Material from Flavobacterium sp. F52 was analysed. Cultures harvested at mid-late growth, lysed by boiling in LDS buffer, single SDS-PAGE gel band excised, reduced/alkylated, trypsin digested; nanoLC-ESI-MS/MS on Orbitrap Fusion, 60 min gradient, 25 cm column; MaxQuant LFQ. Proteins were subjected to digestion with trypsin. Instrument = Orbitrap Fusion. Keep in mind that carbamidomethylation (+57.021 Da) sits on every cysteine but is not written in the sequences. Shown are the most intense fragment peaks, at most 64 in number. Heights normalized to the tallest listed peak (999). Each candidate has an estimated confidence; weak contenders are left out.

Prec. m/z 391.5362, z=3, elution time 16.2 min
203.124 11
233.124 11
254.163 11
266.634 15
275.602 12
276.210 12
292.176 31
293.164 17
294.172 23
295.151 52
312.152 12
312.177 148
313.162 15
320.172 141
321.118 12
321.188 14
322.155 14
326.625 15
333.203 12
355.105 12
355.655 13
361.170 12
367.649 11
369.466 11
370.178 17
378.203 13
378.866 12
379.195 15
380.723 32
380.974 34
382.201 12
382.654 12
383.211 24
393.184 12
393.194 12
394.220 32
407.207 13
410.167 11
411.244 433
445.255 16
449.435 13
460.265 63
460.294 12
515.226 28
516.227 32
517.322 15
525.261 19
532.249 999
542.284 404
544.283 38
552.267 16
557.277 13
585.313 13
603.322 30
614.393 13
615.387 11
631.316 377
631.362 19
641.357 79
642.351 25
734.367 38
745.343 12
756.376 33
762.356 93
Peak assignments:
b4: 532.249
y3: 411.244
y4: 542.284
b5: 631.316
y2: 312.177
b2: 320.172
b6: 762.356
y5: 641.357
y2-NH3: 295.151
a6: 734.367
y6: 756.376
y3-NH3: 394.220
a2: 292.176
a5: 603.322
b4-NH3: 515.226
y4-NH3: 525.261
y6-NH3 2+: 370.178
internal PDV: 312.152
ID: RYPDVMVHR, probability 0.99
Modifications: none
Chemical formula: C51H81N17O13S
Calculated mass: 1171.5920 Da
Intensity explained: 79%
Neutral mass: 1171.587 Da
Residues the ladder does not order: R1-Y2, H8-R9